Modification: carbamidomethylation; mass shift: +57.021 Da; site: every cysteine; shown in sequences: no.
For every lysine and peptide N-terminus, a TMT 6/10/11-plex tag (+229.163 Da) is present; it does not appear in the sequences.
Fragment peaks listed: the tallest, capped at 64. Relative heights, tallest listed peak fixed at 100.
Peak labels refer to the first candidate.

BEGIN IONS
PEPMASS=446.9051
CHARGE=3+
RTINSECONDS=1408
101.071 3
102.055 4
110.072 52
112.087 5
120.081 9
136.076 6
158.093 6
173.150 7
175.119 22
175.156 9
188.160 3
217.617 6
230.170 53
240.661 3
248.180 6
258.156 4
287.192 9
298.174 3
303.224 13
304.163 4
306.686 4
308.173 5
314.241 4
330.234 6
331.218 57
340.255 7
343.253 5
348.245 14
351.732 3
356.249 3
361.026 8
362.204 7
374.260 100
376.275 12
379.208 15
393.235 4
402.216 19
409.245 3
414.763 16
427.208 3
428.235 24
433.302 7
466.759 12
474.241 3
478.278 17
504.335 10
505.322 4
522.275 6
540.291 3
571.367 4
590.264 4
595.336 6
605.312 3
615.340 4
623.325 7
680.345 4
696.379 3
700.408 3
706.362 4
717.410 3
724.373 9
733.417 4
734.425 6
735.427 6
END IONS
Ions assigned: {"Imm-E": 102.055, "Imm-H": 110.072, "Imm-R-NH3": 112.087, "Imm-F": 120.081, "Imm-Y": 136.076, "y1-NH3": 158.093, "y1": 175.119, "cleaved tag": 230.170, "y5++": 308.173, "y3": 379.208, "b1": 393.235, "y4": 478.278, "b2": 522.275, "a3": 595.336, "b3-H2O": 605.312, "y5": 615.340, "b3": 623.325, "a4": 696.379, "b4-H2O": 706.362, "b4": 724.373}
Ranking:
1) YETTHVFGR - almost certain
Mods: only the fixed ones | Chemical formula: C58[13C]4H92N15[15N]O17 | Monoisotopic mass: 1337.6931 Da | Precursor error: +0.3 ppm | Backbone bonds with an ion: 7 of 8

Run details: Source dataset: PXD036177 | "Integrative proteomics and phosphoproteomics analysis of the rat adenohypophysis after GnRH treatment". The material is from Rattus norvegicus. Conditions of this sample: material: adenohypophysis; multiplexed conditions: negative control and GnRH (gonadorelin) treated. Digestion of the proteins employed trypsin. The mass spectrometer used was Q Exactive HF, with HCD as the fragmentation method.